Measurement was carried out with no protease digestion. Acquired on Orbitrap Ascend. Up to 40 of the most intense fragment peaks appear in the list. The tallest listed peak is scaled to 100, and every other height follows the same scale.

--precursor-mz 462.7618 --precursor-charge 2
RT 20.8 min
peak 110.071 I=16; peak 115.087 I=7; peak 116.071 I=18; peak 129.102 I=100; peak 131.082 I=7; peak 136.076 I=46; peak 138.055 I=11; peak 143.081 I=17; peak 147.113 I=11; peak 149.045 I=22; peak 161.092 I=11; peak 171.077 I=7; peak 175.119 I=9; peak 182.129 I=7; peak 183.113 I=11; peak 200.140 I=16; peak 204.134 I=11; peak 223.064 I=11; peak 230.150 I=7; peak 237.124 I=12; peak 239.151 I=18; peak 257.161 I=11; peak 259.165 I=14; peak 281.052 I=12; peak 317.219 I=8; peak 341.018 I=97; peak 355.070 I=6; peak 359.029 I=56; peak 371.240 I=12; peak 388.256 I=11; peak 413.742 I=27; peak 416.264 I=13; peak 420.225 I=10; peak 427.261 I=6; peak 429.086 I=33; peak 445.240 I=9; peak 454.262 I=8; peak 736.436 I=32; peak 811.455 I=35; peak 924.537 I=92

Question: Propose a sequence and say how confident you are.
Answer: KAGTSYLGK
Reliability: 99%

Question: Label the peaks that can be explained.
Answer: y1-H2O at 129.102, Y immonium at 136.076, y1 at 147.113, b2-H2O at 182.129, b2-NH3 at 183.113, b2 at 200.140, y2 at 204.134, b3-H2O at 239.151, b3 at 257.161, y3 at 317.219, b5 at 445.240

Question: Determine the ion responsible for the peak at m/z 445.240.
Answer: The signal at m/z 445.240 is annotated b5: the first 5 residues (KAGTS), charge 1+.